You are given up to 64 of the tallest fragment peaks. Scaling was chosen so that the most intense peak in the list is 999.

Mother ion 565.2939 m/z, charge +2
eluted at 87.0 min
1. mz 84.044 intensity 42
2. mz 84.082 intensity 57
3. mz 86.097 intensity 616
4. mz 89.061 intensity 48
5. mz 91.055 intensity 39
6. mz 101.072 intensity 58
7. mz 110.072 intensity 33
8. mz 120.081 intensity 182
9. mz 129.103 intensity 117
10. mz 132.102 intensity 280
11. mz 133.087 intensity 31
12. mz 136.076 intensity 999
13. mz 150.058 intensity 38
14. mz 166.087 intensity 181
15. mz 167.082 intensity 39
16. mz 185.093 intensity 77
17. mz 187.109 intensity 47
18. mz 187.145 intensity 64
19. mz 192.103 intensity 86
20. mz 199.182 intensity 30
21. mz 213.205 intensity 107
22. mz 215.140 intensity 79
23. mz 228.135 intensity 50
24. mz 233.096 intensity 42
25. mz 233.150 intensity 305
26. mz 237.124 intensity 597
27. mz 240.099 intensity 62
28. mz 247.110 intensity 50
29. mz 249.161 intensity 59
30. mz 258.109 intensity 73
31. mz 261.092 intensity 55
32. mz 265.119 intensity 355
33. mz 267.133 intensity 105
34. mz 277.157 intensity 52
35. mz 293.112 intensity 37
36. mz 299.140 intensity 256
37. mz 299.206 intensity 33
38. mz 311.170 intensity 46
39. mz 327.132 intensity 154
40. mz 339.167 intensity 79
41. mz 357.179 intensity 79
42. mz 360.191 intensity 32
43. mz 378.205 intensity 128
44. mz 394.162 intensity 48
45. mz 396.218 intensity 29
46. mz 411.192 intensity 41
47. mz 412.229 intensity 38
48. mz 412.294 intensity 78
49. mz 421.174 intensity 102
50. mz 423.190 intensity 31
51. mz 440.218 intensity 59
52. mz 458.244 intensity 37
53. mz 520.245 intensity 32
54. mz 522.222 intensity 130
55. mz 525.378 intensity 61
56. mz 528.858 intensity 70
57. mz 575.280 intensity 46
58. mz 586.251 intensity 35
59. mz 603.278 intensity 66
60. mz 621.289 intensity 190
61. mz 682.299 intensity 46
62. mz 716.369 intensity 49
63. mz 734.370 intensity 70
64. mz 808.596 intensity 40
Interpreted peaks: 132.102 is y1 | 233.150 is y2 | 396.218 is y3 | 265.119 is b2 | 394.162 is b3 | 522.222 is b4 | 621.289 is b5 | 734.370 is b6 | 215.140 is y2-H2O | 378.205 is y3-H2O | 247.110 is b2-H2O | 603.278 is b5-H2O | 716.369 is b6-H2O | 237.124 is a2 | 228.135 is internal QV | 240.099 is internal EQ-H2O | 249.161 is internal IY-CO | 258.109 is internal EQ | 277.157 is internal IY | 293.112 is internal YE | 339.167 is internal EQV-H2O | 357.179 is internal EQV | 421.174 is internal YEQ | 520.245 is internal YEQV | 84.044 is immonium E-H2O | 86.097 is immonium L/I | 101.072 is immonium Q | 136.076 is immonium Y
Interpretation: TYEQVIYTL, 99%
Mods: none
Elemental formula: C53H80N10O17
Calculated mass: 1128.5703 Da
Mass error: +2.6 ppm
Share of listed intensity explained: 66%
Bonds covered: 7 of 8
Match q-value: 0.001
Protein match: E3 ubiquitin-protein ligase UBR2 (UBR2, Q8IWV8)
Location: 238-246

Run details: Sampled organism(s): Homo sapiens. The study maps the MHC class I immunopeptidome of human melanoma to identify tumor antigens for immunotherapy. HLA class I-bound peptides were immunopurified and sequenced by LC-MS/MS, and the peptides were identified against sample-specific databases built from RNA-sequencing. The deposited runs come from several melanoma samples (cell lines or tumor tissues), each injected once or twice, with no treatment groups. Sample details: extract: MHC class I immunoprecipitated peptides. The peptides under study were measured in the absence of a protease digestion step. Spectrometer: orbitrap.